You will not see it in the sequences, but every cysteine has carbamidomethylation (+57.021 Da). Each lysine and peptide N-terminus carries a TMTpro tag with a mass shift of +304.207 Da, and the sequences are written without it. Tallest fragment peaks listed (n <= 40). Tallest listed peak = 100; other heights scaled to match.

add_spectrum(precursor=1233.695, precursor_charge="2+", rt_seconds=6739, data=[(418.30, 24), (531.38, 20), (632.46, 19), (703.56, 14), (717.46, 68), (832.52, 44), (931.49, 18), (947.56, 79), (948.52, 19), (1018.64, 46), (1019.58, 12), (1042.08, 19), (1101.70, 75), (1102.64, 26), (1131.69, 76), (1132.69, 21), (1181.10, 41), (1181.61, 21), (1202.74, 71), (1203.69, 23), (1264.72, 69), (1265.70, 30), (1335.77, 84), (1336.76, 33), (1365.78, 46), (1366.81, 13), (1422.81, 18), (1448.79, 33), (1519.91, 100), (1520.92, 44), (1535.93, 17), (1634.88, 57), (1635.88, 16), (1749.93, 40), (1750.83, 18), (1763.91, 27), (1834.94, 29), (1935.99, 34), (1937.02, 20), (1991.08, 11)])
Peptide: ILTAEDALAYGLVDQIISTR [confident]
Matched intensity: 95%; Bonds covered: 14 of 19; Source protein: ATP-dependent Clp protease proteolytic subunit (clpP, A0A291Q7T0); Location: 207-226; Protein's organism: Streptomyces formicae; Measured neutral mass: 2465.375 Da
Marked peaks: {"1519.91": "y(14)", "1335.77": "y(12)", "947.56": "b(6)", "1131.69": "b(8)", "1101.70": "y(10)", "1202.74": "b(9)", "1264.72": "y(11)", "717.46": "y(6)", "1634.88": "y(15)", "1018.64": "b(7)", "1365.78": "b(10)", "832.52": "y(7) or b(5)", "1520.92": "y(14) isotope", "1749.93": "b(14)", "1935.99": "y(18)", "1336.76": "y(12) isotope", "1448.79": "y(13)", "1265.70": "y(11) isotope", "1834.94": "y(17)", "1763.91": "y(16)", "1102.64": "y(10) isotope", "418.30": "b(1)", "1203.69": "b(9) isotope", "1132.69": "b(8) isotope", "1937.02": "y(18) isotope", "531.38": "b(2)", "948.52": "b(6) isotope", "632.46": "b(3)", "1422.81": "b(11)", "931.49": "y(8)", "1750.83": "b(14) isotope", "1535.93": "b(12)", "1635.88": "y(15) isotope", "703.56": "b(4)", "1366.81": "b(10) isotope", "1019.58": "b(7) isotope", "1991.08": "b(16)"}

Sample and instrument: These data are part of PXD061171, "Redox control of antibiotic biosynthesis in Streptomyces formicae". Sample organism: Streptomyces formicae. The sample: material: whole-cell biomass; medium: SFM agar; time: 5 days growth. The protease used was trypsin. Recorded with CID fragmentation (instrument: Orbitrap Eclipse). MS2 resolution: low (0.5 m/z tolerance).